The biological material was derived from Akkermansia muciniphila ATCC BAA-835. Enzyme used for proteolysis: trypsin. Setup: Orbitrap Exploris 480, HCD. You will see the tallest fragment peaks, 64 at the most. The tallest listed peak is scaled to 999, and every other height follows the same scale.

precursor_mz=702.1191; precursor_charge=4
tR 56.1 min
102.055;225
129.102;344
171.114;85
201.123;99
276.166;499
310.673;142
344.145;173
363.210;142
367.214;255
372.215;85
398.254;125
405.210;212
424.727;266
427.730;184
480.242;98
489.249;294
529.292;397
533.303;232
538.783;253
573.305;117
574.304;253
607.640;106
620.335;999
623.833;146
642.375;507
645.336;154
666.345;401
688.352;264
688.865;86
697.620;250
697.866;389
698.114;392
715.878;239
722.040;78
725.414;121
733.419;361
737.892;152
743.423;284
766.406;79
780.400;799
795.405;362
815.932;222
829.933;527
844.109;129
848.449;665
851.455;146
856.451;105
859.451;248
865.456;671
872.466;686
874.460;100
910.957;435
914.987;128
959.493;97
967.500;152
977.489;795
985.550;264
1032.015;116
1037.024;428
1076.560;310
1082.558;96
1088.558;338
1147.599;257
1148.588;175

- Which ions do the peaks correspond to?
    276.166 y2+
  405.210 y3+
  533.303 y4+
  620.335 y5+
  310.673 y5++
  733.419 y6+
  367.214 y6++
  848.449 y7+
  424.727 y7++
  977.489 y8+
  489.249 y8++
  1076.560 y9+
  538.783 y9++
  1147.599 y10+
  574.304 y10++
  623.833 y11++
  688.352 y12++
  737.892 y13++
  795.405 y14++
  859.451 y15++
  573.305 y15+++
  910.957 y16++
  607.640 y16+++
  967.500 y17++
  645.336 y17+++
  1032.015 y18++
  398.254 b4+
  529.292 b5+
  642.375 b6+
  743.423 b7+
  372.215 b7++
  872.466 b8+
  985.550 b9+
  1088.558 b10+
  666.345 b12++
  715.878 b13++
  780.400 b14++
  829.933 b15++
  865.456 b16++
  914.987 b17++
  1037.024 b19++
  844.109 b23+++
  480.242 y8-H2O++
  725.414 b7-H2O+
  363.210 b7-H2O++
  427.730 b8-H2O++
  856.451 b16-H2O++
  697.620 precursor-H2O++++
  697.866 precursor-NH3++++
  171.114 int(VA)
  201.123 int(IS)
  344.145 int(DVE)
  102.055 imm E
  698.114 precursor-NH3++++ isotope

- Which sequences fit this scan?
  RVAAMLTELCKDVEVAVEDISKETR [99%]